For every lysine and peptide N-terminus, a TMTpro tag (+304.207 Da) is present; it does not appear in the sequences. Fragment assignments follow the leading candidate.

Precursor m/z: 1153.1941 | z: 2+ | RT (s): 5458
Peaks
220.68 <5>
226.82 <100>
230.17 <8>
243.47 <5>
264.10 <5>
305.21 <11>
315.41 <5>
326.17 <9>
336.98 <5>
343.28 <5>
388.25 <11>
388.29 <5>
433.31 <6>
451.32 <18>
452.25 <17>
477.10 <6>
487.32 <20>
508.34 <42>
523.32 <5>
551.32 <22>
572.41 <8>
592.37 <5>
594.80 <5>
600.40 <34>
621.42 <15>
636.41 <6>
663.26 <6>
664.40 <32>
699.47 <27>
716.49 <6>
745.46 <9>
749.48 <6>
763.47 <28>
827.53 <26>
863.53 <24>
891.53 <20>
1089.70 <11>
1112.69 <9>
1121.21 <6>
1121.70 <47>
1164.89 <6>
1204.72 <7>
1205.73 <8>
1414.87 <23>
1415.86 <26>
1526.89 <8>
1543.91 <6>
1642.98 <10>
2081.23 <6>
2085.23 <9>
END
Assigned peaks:
mz,ion
451.32,y1
508.34,y2
621.42,y3
749.48,y4
863.53,y5
1089.70,y7
1204.72,y8
1414.87,y10
452.25,b1
551.32,b2
664.40,b3
763.47,b4
891.53,b5
433.31,y1-H2O
487.32,b2-CH4SO
600.40,b3-CH4SO
699.47,b4-CH4SO
745.46,b4-H2O
827.53,b5-CH4SO
523.32,a2
636.41,a3
326.17,internal PLD
305.21,cleaved tag
1205.73,y8 isotope
Call: M(+15.99)VIVQPLDLLNQIGK
Confidence: confident
Modified residues: oxidation on M1
Elemental formula: C92[13C]14H183N21[15N]4O28S
Calculated mass: 2304.3736 Da
Error: +0.0 ppm
Intensity explained: 57%
Source protein: Small ribosomal subunit protein uS9 (rpsI, Q6MQH4)
Residues: 48-62
Observed mass: 2304.374 Da
Order not fixed by the main ion series: P6-L7

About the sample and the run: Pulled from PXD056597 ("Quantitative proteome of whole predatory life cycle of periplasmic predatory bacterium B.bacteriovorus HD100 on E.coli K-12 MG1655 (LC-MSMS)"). The sample was prepared from Bdellovibrio bacteriovorus HD100. Sample conditions: strain: HD100 and K-12 MG1655; material: cell pellet; genotype: wild type; medium: Ca/HEPES buffer. Protease: trypsin. The mass spectrometer was Orbitrap Fusion Lumos.